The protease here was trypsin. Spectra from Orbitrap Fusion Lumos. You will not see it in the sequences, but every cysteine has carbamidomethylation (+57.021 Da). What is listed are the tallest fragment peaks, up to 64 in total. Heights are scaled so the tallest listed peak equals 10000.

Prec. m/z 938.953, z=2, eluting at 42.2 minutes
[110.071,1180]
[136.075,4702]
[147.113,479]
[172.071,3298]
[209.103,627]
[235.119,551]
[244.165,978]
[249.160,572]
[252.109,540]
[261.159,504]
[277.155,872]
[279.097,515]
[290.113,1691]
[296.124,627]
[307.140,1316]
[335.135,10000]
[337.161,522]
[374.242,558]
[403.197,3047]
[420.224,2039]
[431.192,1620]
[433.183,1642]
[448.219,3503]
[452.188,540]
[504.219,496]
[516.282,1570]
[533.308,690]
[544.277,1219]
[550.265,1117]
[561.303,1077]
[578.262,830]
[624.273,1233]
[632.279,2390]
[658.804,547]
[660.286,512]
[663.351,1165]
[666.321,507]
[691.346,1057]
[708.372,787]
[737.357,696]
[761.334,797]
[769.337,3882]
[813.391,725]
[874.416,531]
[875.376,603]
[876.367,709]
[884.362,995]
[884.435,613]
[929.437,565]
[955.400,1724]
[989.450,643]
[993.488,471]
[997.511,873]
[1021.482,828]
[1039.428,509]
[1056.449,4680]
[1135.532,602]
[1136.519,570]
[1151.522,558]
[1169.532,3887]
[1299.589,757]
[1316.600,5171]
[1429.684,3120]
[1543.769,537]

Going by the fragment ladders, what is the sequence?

The precursor, m/z 938.953 with charge state 2+, has neutral mass 1875.891 Da.

Start at 19.018 (water plus a proton) and follow the y series from the C-terminus:
y2 296.124: +277.106 = a gap that may be N + Y (this step gives no order)
y3 433.183: +137.059 = H
y4 504.219: +71.036 = A
y ion 632.279: +128.060 = a gap that may be Q, or A + G (this step gives no order)
y ion 769.337: +137.058 = H
y ion 884.362: +115.025 = D
y ion 955.400: +71.038 = A
y ion 1056.449: +101.049 = T
y ion 1169.532: +113.083 = L/I
y ion 1316.600: +147.068 = F
y ion 1429.684: +113.084 = L/I
From: last y ion; to: whole peptide (MH+); difference: 447.21 = a gap (residues unknown)

Here is the b series, read from the N-terminus and starting from a proton (1.007):
b2 172.071: +171.064 = a gap that may be G + N (this step gives no order)
b3 335.135: +163.064 = Y
b4 448.219: +113.084 = L/I
b5 561.303: +113.084 = L/I
b6 708.372: +147.069 = F

Reading, N- to C-terminus: <171.064>YLLFLTADH<128.060>AH<277.106> (unresolved stretches are given as masses). Read L as L or I.

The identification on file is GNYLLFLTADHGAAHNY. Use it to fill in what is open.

- GN: calculated 171.064, observed 171.064
- GA: calculated 128.059, observed 128.060
- NY: calculated 277.106, observed 277.106
Whole peptide: calculated 1875.890 Da, measured 1875.891.

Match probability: 98%
Explained peaks: 335.135 = b3, 1316.600 = y12, 136.075 = imm Y, 1056.449 = y10, 1169.532 = y11, 769.337 = y7, 448.219 = b4, 172.071 = b2, 1429.684 = y13, 632.279 = y6, 420.224 = a4, 955.400 = y9, 433.183 = y3, 431.192 = b4-17, 307.140 = a3, 544.277 = b5-17, 110.071 = imm H, 561.303 = b5, 691.346 = b6-17, 884.362 = y8, 277.155 = internal-YL, 708.372 = b6, 533.308 = a5, 209.103 = internal-AH, 296.124 = y2, 249.160 = internal-YL-28, 374.242 = internal-LLF, 1151.522 = y11-18, 658.804 = y12^2+, 252.109 = internal-HN, 337.161 = internal-HGAA, 279.097 = y2-17, 1039.428 = y10-17, 261.159 = internal-LF, 504.219 = y4